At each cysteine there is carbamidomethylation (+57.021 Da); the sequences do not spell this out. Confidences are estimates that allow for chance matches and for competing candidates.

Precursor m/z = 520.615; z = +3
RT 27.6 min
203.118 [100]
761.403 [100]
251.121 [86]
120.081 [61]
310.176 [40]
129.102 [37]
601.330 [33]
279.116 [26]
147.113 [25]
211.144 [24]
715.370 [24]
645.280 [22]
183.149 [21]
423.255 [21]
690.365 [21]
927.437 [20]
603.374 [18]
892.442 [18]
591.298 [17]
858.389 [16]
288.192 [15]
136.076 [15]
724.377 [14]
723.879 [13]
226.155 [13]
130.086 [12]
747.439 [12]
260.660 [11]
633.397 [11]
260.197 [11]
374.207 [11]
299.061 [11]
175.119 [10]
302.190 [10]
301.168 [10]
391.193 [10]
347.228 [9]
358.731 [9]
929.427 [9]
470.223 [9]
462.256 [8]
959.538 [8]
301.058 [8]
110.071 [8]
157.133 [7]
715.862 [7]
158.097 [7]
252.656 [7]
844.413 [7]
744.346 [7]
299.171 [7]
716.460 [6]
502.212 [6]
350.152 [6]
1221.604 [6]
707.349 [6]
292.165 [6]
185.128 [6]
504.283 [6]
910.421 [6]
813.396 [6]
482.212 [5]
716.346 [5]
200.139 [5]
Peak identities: 147.113 [y1 +K], 310.176 [y2 +Y], 423.255 [y3 +L], 260.660 [y4(2+) +P], 633.397 [y5 +L], 747.439 [y6 +N], 1221.604 [y10], 723.879 [y12(2+) +PK], 211.144 [b2 +LP], 813.396 [b7], 927.437 [b8 +N], 129.102 [y1-H2O], 130.086 [y1-NH3], 292.165 [y2-H2O], 715.370 [y12-NH3(2+)], 910.421 [b8-NH3], 183.149 [a2], 374.207 [int(PLY)], 470.223 [int(PKED)], 502.212 [int(KEDE)], 136.076 [Imm-Y], 724.377 [y12(2+) iso1]
Peptide candidates: {"LPKEDETNLPLYK": "high"}
Mods: none
Calculated mass: 1558.8243 Da
Intensity explained: 31%
Bonds covered: 9 of 12
Source protein: 60S ribosomal protein L18a (NEZAVI_LOCUS10924, A0A9P0HGF3)
Position in protein: 17-29

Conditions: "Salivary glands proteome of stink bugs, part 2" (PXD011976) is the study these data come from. Species: Nezara viridula. Proteins were digested with trypsin. Acquisition was done on Q Exactive Plus.